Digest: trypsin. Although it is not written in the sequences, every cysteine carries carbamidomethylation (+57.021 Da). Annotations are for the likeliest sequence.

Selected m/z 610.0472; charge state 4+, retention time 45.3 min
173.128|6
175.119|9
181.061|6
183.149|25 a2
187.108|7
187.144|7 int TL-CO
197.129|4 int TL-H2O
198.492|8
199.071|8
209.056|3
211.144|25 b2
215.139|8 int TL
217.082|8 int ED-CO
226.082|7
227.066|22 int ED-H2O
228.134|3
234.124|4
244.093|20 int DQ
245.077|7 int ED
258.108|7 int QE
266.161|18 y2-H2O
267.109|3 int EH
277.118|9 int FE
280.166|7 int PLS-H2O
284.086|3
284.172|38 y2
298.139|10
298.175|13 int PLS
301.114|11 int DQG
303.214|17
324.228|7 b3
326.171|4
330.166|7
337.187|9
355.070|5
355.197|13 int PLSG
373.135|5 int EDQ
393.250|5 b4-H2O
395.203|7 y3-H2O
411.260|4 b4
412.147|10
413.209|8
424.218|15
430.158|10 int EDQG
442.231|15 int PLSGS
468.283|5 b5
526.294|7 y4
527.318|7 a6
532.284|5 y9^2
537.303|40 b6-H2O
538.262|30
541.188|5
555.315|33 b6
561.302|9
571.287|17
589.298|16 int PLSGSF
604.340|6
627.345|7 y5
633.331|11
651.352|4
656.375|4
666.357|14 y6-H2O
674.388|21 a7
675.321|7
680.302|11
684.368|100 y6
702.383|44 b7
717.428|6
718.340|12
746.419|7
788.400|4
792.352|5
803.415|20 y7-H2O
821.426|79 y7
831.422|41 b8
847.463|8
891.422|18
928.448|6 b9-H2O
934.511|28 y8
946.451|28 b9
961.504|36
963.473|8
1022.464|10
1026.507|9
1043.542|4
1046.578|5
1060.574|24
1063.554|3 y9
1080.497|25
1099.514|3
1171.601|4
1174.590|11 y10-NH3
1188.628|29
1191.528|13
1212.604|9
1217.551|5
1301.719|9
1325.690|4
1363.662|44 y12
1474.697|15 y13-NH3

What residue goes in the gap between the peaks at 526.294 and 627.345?
Here the gap is 101.051, a match for threonine (T) with its residue mass of 101.048.

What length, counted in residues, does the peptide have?
Its length is 22 residues.

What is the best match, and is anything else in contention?
IPLSGSFEDQGDQELHGTLEHK
Chance of being right: 98%
Probable co-eluting peptide: VSELTIQVNTLTNDKR (3+), giving y1 = 175.119; b2 = 187.108; y2 = 303.214; y5 = 633.331; y6 = 746.419; y7 = 847.463; y8 = 961.504; y9 = 1060.574; y10 = 1188.628; y11 = 1301.719